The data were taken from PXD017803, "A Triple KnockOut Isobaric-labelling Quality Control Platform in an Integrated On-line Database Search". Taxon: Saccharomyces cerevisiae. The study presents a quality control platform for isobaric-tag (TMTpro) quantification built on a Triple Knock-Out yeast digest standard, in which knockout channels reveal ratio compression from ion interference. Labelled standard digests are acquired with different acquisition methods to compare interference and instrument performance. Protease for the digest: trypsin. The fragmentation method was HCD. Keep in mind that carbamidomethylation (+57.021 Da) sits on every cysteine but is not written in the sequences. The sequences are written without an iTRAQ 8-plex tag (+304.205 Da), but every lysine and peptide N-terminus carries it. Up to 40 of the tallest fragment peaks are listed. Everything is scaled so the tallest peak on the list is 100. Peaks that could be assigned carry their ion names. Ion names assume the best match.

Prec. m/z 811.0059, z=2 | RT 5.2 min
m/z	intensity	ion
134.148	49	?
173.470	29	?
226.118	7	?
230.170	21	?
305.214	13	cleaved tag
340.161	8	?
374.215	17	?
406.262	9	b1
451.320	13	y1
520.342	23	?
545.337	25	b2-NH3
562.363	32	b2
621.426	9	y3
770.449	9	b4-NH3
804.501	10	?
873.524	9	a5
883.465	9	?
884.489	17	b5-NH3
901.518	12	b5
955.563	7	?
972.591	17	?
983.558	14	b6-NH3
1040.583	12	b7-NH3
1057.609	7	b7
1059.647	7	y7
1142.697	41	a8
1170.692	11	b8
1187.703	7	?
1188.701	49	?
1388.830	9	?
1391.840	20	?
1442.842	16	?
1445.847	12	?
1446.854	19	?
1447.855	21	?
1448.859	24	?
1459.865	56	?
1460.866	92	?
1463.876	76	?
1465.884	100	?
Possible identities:
* TRPQNVGIK: 99%
Mods: only the fixed ones | Formula: C57[13C]14H125N21[15N]2O19 | Calculated monoisotopic mass: 1619.9932 Da | Intensity explained: 26% | Bond coverage: 6 of 8 | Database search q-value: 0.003 | Species: Saccharomyces cerevisiae | Measured neutral mass: 1619.997 Da | Order not shown by the fragments: P3-N5